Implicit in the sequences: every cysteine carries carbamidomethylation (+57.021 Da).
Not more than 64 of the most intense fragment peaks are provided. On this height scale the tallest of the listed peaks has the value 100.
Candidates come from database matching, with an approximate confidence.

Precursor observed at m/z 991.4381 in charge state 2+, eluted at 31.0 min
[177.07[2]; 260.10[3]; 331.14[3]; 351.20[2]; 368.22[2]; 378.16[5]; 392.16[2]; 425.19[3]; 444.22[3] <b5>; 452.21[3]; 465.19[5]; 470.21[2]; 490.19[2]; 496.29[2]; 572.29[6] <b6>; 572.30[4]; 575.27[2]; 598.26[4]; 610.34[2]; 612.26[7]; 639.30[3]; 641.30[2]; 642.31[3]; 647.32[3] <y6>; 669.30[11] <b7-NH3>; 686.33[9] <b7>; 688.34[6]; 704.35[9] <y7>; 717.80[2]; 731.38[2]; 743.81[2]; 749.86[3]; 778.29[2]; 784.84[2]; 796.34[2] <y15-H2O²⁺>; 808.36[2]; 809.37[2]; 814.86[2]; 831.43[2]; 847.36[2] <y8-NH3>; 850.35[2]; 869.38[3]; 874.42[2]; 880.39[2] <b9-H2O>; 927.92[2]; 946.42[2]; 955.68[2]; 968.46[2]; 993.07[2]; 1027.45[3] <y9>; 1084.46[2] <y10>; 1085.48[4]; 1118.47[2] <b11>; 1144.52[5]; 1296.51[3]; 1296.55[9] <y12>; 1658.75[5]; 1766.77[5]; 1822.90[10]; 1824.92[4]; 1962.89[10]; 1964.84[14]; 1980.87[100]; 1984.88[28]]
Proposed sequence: AGMLAQNPDGYCGCGAAIR
ID confidence: high, 90%
Chemical formula: C80H128N26O27S3 | Monoisotopic mass: 1980.8604 Da | Error: +0.6 ppm | Bond coverage: 8 of 18 | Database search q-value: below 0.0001 | Source protein: 3-oxoadipate enol-lactonase/4-carboxymuconolactone decarboxylase (CCNA_02494, A0A0H3C984) | Precursor neutral mass: 1980.862 Da | Order taken from the database: A1-A5, P8-D9, C14-R19

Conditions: Sample: Caulobacter vibrioides NA1000. Washed cell pellets lysed by pressure disruption with 0.01% SDS; FASP with DTT/iodoacetamide and overnight trypsin digestion; nanoElute C18 25 cm nano-LC coupled to timsTOF Pro, DDA-PASEF, Mascot search. Conditions of this sample: strain: NA1000; material: whole cells. Peptides were produced with trypsin as the protease. Measurements were performed with timsTOF Pro as the instrument.